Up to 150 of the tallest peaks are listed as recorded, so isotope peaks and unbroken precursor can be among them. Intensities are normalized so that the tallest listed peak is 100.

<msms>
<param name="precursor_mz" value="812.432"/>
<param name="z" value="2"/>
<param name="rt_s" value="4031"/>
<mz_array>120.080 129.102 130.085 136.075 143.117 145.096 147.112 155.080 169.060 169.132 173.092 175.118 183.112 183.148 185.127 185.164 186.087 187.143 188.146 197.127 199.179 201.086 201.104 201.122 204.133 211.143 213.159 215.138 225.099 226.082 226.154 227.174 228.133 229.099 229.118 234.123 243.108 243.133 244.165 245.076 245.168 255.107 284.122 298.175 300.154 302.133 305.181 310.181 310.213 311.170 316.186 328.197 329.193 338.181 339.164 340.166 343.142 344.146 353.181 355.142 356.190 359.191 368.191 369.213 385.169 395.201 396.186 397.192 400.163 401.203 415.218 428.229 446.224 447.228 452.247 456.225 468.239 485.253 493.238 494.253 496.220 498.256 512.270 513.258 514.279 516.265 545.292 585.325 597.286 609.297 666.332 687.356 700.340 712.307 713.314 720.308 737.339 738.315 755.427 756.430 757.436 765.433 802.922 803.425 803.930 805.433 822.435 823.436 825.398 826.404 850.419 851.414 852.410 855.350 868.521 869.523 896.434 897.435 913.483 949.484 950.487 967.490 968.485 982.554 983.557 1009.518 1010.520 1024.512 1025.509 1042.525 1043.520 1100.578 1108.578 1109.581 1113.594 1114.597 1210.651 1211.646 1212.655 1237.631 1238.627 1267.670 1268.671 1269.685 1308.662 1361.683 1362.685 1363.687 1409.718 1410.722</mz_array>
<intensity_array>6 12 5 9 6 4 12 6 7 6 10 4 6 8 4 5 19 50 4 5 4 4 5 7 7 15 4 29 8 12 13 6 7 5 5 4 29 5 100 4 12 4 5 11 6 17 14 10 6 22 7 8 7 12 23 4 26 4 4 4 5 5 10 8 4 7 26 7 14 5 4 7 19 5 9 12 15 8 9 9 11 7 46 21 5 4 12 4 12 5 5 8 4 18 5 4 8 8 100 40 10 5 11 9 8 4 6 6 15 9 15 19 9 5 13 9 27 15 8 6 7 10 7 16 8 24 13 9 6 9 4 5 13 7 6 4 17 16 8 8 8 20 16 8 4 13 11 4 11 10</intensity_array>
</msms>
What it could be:
* TITAEVLAIDEYTGK, 90%
Modifications: none
Elemental formula: C72H118N16O26
Measured neutral mass: 1622.849 Da
Residues whose order the peaks leave open: T1-I2
Matched peaks: [(129.102, "y1-H2O"), (130.085, "y1-NH3"), (136.075, "immonium Y"), (147.112, "y1"), (187.143, "a2"), (188.146, "a2 13C"), (197.127, "b2-H2O"), (204.133, "y2"), (215.138, "b2"), (284.122, "internal TAE-H2O"), (298.175, "b3-H2O"), (300.154, "internal AEV"), (302.133, "internal TAE"), (305.181, "y3"), (316.186, "b3"), (369.213, "b4-H2O"), (401.203, "internal TAEV"), (415.218, "internal ITAE"), (468.239, "y4"), (498.256, "b5-H2O"), (516.265, "b5"), (597.286, "y5"), (712.307, "y6"), (713.314, "y6 13C"), (825.398, "y7"), (826.404, "y7 13C"), (896.434, "y8"), (897.435, "y8 13C"), (1009.518, "y9"), (1010.520, "y9 13C"), (1108.578, "y10"), (1109.581, "y10 13C"), (1237.631, "y11"), (1238.627, "y11 13C"), (1308.662, "y12"), (1409.718, "y13"), (1410.722, "y13 13C")]

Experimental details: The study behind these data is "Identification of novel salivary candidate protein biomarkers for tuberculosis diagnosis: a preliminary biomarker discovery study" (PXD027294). The sample material stems from Homo sapiens. Experimental condition: material: saliva. Digestion protease: trypsin. Acquired on Q Exactive with HCD.